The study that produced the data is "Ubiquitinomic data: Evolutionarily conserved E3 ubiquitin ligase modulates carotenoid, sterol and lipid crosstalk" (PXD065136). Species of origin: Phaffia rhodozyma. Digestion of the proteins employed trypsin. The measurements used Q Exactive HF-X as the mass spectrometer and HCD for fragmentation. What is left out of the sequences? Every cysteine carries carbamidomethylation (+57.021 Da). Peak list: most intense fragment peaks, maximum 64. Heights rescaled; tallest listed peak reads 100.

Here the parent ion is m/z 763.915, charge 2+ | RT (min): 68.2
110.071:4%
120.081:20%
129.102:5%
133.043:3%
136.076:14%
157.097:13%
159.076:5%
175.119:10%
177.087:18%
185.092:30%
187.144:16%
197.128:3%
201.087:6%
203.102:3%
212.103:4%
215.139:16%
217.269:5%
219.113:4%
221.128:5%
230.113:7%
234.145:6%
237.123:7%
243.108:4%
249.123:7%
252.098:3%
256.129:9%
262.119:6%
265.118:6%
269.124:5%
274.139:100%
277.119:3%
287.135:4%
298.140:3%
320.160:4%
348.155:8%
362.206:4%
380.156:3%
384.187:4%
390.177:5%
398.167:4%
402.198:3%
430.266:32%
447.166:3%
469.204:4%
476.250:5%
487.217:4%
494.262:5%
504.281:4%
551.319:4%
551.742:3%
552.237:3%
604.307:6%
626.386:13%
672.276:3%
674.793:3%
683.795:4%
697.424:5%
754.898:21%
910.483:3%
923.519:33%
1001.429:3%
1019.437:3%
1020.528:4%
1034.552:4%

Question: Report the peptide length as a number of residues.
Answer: 14 residues.

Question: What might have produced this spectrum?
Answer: TLFNQPEAPVPVSK (almost certain, 99%)

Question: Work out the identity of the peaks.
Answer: 234.145 y_2 | 430.266 y_4 | 626.386 y_6 | 697.424 y_7 | 923.519 y_9 | 215.139 b_2 | 362.206 b_3 | 476.250 b_4 | 604.307 b_5 | 129.102 y_1-18 | 1034.552 y_10-17 | 197.128 b_2-18 | 187.144 a_2 | 298.140 int(PEA) | 390.177 int(FNQ) | 469.204 int(NQPE) | 494.262 int(PEAPV) | 120.081 immonium F

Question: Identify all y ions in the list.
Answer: y2, y4, y6, y7 and y9.